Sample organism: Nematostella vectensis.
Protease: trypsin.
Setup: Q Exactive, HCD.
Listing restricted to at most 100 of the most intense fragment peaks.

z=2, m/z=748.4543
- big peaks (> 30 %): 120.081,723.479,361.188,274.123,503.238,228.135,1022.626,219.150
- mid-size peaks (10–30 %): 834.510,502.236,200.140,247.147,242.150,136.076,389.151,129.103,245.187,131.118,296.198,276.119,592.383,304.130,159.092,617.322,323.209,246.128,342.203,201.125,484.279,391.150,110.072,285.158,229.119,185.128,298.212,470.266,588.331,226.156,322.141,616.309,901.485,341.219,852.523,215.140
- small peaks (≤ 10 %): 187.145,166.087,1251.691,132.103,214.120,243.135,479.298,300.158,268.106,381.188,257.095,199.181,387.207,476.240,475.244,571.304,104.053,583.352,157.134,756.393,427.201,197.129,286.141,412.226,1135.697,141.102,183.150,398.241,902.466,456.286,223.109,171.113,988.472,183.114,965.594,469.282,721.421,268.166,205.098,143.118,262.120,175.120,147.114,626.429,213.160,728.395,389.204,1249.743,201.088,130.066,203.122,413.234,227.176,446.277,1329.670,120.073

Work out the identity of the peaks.
- 132.103: y(1)
- 245.187: y(2)
- 626.429: y(6)
- 723.479: y(7)
- 852.523: y(8)
- 965.594: y(9)
- 1022.626: y(10)
- 1135.697: y(11)
- 1249.743: y(12)
- 247.147: b(2)
- 361.188: b(3)
- 1251.691: b(12)
- 227.176: y(2)-H2O
- 834.510: y(8)-H2O
- 756.393: b(7)-NH3
- 219.150: a(2)
- 285.158: int. NLG
- 300.158: int. GIE
- 323.209: int. PPK
- 398.241: int. NLGI
- 479.298: int. PPKGV
- 592.383: int. PPKGVL
- 120.081: F immonium

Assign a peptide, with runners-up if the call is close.
1) FVNLGIEPPKGVLL: 0.99

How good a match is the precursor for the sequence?
Computed m/z 748.4478, giving +8.7 ppm error.